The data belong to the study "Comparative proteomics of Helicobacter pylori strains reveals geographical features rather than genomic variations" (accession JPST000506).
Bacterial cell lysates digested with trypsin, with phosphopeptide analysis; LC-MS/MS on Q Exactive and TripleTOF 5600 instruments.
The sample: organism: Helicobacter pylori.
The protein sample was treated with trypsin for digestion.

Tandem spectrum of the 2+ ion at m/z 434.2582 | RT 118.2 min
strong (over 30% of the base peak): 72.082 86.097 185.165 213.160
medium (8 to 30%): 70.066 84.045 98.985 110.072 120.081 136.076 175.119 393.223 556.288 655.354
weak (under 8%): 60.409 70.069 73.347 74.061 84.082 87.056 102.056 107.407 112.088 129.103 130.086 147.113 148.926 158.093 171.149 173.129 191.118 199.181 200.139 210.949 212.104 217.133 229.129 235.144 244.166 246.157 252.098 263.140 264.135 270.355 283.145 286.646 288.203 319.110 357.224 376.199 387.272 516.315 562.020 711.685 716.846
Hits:
1. LVVYFAR - confident
Mods: none
Formula: C43H66N10O9
From protein: Chromosomal replication initiator protein DnaA (dnaA, O26057)
Position in protein: 385-391
Species: Helicobacter pylori
Order taken from the database: L1-V2
Labelled peaks:
72.082 → imm V
86.097 → imm L/I
112.088 → imm R-17
120.081 → imm F
136.076 → imm Y
158.093 → y1-17
175.119 → y1
185.165 → a2
213.160 → b2
229.129 → y2-17
235.144 → internal-VY-28
246.157 → y2
263.140 → internal-VY
376.199 → y3-17
393.223 → y3
556.288 → y4
655.354 → y5